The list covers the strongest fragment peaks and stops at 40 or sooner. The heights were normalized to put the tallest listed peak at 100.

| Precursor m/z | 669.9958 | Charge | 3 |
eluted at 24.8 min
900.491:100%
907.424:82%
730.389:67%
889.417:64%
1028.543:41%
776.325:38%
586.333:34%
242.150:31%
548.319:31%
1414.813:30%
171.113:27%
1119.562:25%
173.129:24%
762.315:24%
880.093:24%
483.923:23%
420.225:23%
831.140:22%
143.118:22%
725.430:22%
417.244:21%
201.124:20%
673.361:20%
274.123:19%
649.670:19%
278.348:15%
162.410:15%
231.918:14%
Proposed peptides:
* ISDDGKC(+57.02)IIVDEDKC(+57.02)LK (90%)
Calculated monoisotopic mass: 2006.9653 Da; Error: +0.1 ppm; Bond coverage: 6 of 16; Neutral mass: 2006.966 Da; Residues whose order the peaks leave open: I1-S2, D3-C7, I9-V10, D11-D13, C15-K17
Ion assignments: [(173.13, "a2"), (201.12, "b2"), (420.23, "y3"), (548.32, "y4"), (776.33, "b7"), (889.42, "b8"), (907.42, "y7"), (1119.56, "y9")]

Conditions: Sampled organism(s): Salmo salar. Experimental condition: material: skin mucus; time: 7 weeks of feeding. Proteins were subjected to digestion with trypsin. MS2 spectra: HCD, acquired on Q Exactive.